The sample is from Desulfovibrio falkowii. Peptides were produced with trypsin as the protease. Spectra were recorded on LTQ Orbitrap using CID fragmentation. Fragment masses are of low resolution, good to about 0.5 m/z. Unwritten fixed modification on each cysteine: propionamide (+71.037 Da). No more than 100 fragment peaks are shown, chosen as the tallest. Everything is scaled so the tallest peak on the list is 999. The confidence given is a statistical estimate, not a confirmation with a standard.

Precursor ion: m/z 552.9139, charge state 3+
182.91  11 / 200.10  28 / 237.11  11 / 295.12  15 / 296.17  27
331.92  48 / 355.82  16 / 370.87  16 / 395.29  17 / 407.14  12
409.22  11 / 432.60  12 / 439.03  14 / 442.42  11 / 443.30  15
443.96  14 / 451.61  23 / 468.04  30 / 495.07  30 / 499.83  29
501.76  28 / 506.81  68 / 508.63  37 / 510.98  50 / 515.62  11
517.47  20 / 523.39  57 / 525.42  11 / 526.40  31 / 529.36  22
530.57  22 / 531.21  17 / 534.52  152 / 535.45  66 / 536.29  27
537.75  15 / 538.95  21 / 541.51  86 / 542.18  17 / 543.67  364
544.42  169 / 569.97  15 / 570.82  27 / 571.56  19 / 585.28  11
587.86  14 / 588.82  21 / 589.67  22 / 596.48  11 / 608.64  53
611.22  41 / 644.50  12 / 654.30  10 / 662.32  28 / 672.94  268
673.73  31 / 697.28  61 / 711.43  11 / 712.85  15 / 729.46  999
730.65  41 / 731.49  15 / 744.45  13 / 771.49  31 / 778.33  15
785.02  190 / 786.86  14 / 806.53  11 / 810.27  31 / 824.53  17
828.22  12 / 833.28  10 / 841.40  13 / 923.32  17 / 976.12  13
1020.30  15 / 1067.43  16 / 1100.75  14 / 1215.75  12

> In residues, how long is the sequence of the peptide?
It contains 14 residues.

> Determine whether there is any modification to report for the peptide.
No modifications to list.

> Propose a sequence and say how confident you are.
{"AQIEDSTSDYDREK": "confident, 99%"}

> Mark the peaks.
200.10: b2, 296.17: b3-17, 672.94: y11^2, 729.46: y12^2

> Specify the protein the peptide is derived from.
Chaperonin GroEL (groL, A0ABQ0E6C8), residues 351 to 364.